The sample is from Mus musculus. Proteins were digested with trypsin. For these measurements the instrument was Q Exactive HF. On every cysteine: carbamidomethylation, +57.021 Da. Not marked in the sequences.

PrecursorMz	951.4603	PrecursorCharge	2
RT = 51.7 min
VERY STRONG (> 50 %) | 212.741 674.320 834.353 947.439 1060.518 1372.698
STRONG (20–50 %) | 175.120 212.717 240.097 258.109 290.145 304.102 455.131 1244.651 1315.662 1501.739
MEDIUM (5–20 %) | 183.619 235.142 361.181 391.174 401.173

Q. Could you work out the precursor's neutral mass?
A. Multiplying (m/z − 1.00728) by 2 gives a neutral mass of 1900.906 Da.

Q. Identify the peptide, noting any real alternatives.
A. SGQQEGAK[+56.0262]LLCGGGAAADR
Chance of being right: 90%

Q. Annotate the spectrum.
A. 175.12 = y1, 290.15 = y2, 361.18 = y3, 674.32 = y8, 834.35 = y9, 947.44 = y10, 1060.52 = y11, 1244.65 = y12, 1315.66 = y13, 1372.70 = y14, 1501.74 = y15, 401.17 = b4, 240.10 = internal-QE-18, 258.11 = internal-QE

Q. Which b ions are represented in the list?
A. b4.

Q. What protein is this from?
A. Aldehyde dehydrogenase, mitochondrial (Aldh2, P47738), residues 378 to 396.